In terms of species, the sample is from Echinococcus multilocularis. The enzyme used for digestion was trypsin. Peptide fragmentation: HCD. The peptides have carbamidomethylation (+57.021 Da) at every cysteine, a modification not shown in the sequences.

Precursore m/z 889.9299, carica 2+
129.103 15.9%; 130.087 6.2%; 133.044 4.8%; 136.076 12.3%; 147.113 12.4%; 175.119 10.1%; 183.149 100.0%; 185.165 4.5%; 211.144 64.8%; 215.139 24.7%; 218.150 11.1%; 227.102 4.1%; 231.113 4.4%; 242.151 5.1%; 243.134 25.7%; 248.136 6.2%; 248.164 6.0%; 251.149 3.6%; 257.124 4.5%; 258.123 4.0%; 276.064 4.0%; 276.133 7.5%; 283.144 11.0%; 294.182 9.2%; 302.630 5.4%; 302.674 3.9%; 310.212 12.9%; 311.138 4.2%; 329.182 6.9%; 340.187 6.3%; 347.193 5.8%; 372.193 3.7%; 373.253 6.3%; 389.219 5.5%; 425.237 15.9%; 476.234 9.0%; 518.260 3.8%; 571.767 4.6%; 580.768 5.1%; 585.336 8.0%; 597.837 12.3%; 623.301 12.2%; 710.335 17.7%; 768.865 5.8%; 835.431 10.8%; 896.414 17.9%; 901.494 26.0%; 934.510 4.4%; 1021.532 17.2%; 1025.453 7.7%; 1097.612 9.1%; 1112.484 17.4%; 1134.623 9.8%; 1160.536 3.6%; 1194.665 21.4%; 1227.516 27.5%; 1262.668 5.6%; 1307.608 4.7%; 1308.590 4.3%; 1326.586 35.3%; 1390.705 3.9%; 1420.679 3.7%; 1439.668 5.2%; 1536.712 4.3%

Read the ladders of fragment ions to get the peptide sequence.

The precursor appears at m/z 889.9299 with charge 2+; its neutral mass is 1777.845 Da.

Reading the y ions from the C-terminus, with water plus a proton (19.018) as the start:
y1 147.113: +128.095 = K
y2 218.150: +71.037 = A
y3 347.193: +129.043 = E
y4 476.234: +129.041 = E
y5 623.301: +147.067 = F
y6 710.335: +87.034 = S
y7 896.414: +186.079 = W
y8 1025.453: +129.039 = E
y9 1112.484: +87.031 = S
y10 1227.516: +115.032 = D
y11 1326.586: +99.070 = V
y12 1439.668: +113.082 = L/I
y13 1536.712: +97.044 = P
From the final y ion to the full peptide (MH+): 242.14 = a gap that fits E + L/I, or K + N (order open)

For the b series, read from the N-terminus and start from a proton (1.007):
b2 243.134: +242.127 = a gap that fits E + L/I, or K + N (order open)
b3 340.187: +97.053 = P

These steps get as far as (242.127 Da)PLVDSEWSFEEAK, leaving the gaps open. Mass does not tell L from I, so L stands for either.

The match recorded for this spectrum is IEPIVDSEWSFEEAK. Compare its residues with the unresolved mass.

242.127 Da is IE, whose residues add up to 242.127.
Whole peptide: calculated 1777.841 Da, measured 1777.845.

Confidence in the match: 99%
Explained peaks:
1326.586  y11
1227.516  y10
243.134  b2
215.139  a2
896.414  y7
710.335  y6
1112.484  y9
129.103  y1-H2O
425.237  int. PIVD
310.212  int. PIV
147.113  y1
623.301  y5
218.150  y2
476.234  y4
1025.453  y8
329.182  y3-H2O
340.187  b3
130.087  y1-NH3
347.193  y3
768.865  y13++
1439.668  y12
1536.712  y13